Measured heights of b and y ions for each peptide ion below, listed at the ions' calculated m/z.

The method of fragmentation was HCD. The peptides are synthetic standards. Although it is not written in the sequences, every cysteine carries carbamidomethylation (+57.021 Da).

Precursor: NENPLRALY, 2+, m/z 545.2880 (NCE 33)
182.081  16 [y1]; 244.093  39 [b2]; 295.165  3 [y2];
358.136  9 [b3]; 362.690  4 [b6++]; 366.724  10 [y6++];
398.209  5 [b7++]; 423.745  1 [y7++]; 522.303  8 [y4];
635.388  7 [y5]; 724.374  5 [b6]; 732.440  100 [y6];
795.411  12 [b7]; 846.483  60 [y7]; 908.495  8 [b8];
975.526  2 [y8]

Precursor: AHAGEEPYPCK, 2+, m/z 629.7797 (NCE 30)
147.113  5 [y1]; 209.103  100 [b2]; 280.140  29 [b3];
307.143  12 [y2]; 337.162  3 [b4]; 404.196  88 [y3];
466.204  9 [b5]; 567.260  6 [y4]; 594.261  38 [y10++];
595.247  21 [b6]; 664.312  28 [y5]; 692.300  3 [b7];
793.355  6 [y6]; 855.363  30 [b8]; 922.398  4 [y7];
979.419  36 [y8]; 1050.456  83 [y9]; 1112.447  3 [b10]

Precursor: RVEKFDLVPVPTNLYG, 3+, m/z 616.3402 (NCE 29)
239.103  57 [y2]; 352.187  2 [y3]; 385.219  4 [b3];
388.208  3 [b6++]; 444.751  3 [b7++]; 494.285  15 [b8++];
542.811  19 [b9++]; 592.345  86 [b10++]; 640.872  4 [b11++];
660.383  2 [b5]; 664.330  7 [y6]; 691.396  16 [b12++];
748.417  100 [b13++]; 775.410  5 [b6]; 804.959  43 [b14++];
860.451  2 [y8]; 888.494  5 [b7]; 987.562  31 [b8];
1084.615  2 [b9]; 1183.683  29 [b10]

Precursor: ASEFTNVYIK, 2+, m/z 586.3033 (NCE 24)
147.113  33 [y1]; 159.076  43 [b2]; 260.197  17 [y2];
288.119  28 [b3]; 369.213  5 [y6++]; 423.260  35 [y3];
435.187  10 [b4]; 442.747  9 [y7++]; 507.269  12 [y8++];
522.329  11 [y4]; 536.235  4 [b5]; 550.785  18 [y9++];
636.372  28 [y5]; 650.278  1 [b6]; 737.419  76 [y6];
749.346  5 [b7]; 884.488  100 [y7]; 912.410  3 [b8];
1013.530  45 [y8]; 1025.494  3 [b9]; 1100.562  6 [y9]

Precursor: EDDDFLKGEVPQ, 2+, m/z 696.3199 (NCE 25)
147.076  8 [y1]; 244.129  100 [y2]; 245.077  1 [b2];
343.198  4 [y3]; 475.131  1 [b4]; 622.199  4 [b5];
623.285  3 [b11++]; 657.357  5 [y6]; 735.283  7 [b6];
770.441  5 [y7]; 863.378  1 [b7]; 917.509  2 [y8];
1032.536  2 [y9]; 1049.442  10 [b9]; 1147.563  2 [y10];
1148.511  71 [b10]